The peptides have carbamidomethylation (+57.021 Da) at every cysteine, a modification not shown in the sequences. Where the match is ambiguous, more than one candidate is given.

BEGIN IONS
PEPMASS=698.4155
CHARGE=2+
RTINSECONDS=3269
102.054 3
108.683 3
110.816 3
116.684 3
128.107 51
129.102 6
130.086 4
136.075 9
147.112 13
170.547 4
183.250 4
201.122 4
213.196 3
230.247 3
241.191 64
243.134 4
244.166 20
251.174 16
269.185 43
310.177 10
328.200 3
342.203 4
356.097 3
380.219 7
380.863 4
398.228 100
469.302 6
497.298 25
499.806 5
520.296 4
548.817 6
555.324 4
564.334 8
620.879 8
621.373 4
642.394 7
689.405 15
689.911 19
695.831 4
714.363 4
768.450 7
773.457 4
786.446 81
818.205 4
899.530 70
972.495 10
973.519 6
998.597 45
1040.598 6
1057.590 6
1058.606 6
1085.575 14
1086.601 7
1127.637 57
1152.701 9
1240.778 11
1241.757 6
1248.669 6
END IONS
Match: [+42.0106]-LLEVLSGERLPK (confidence 0.50); or [+42.0106]-LLEVISGERLPK (confidence 0.50)
These differ only by I and L, which have the same mass.
Ions assigned for the first candidate: {"147.11": "y1", "244.17": "y2", "642.39": "y5", "786.45": "y7", "899.53": "y8", "998.60": "y9", "499.81": "y9 2+", "1127.64": "y10", "269.19": "b2", "398.23": "b3", "497.30": "b4", "520.30": "b9 2+", "129.10": "y1-H2O", "130.09": "y1-NH3", "555.32": "y10-H2O 2+", "251.17": "b2-H2O", "380.22": "b3-H2O", "128.11": "a1", "241.19": "a2", "469.30": "a4", "689.41": "precursor-H2O 2+", "689.91": "precursor-NH3 2+", "201.12": "LS internal", "243.13": "LE internal", "342.20": "LEV internal", "102.05": "imm(E)"}

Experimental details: This one is from Homo sapiens. For digestion, trypsin was used. Precursor fragmentation: HCD.